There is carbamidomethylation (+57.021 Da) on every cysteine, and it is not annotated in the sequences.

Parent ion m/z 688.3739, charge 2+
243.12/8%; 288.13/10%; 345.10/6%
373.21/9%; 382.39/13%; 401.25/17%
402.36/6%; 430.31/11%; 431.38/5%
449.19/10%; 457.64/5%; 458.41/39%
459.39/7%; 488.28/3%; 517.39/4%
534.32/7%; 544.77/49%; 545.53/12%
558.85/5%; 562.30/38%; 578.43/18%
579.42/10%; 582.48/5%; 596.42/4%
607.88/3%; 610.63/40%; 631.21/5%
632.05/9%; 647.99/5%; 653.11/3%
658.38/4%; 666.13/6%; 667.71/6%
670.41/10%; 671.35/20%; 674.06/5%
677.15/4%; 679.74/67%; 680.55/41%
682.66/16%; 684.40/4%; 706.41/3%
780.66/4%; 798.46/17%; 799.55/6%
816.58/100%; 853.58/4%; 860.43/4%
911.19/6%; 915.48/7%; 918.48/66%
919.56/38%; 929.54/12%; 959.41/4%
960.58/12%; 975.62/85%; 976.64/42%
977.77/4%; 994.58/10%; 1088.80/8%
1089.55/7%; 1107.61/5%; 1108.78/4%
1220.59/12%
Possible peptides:
1) GVMLGPDQPVILH (confidence 0.99)
Monoisotopic mass: 1374.7330 Da
Precursor mass error: +0.2 ppm
Bonds covered: 9 of 12
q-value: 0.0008
Peptide ends: one end was not made by the enzyme
Stretches of unproven order: G1-V2, P6-D7, P9-V10
Explained peaks:
* 975.62 = y9
* 679.74 = prec-H2O^2
* 918.48 = y8
* 544.77 = y10^2
* 976.64 = y9 13C
* 610.63 = y11^2
* 458.41 = b5
* 919.56 = y8 13C
* 578.43 = y5
* 401.25 = b4
* 798.46 = b8
* 382.39 = y3
* 1220.59 = b12
* 430.31 = a5
* 288.13 = b3
* 994.58 = b10
* 670.41 = b7
* 373.21 = a4
* 1088.80 = y10
* 1089.55 = b11-H2O
* 459.39 = b5 13C
* 402.36 = b4 13C
* 799.55 = b8 13C
* 1107.61 = b11
* 1108.78 = b11 13C
* 488.28 = y9^2
* 706.41 = y6

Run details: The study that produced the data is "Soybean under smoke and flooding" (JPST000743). Protein cleavage by trypsin. Which instrument? LTQ Orbitrap. Expect fragment mass errors of up to 0.5 m/z.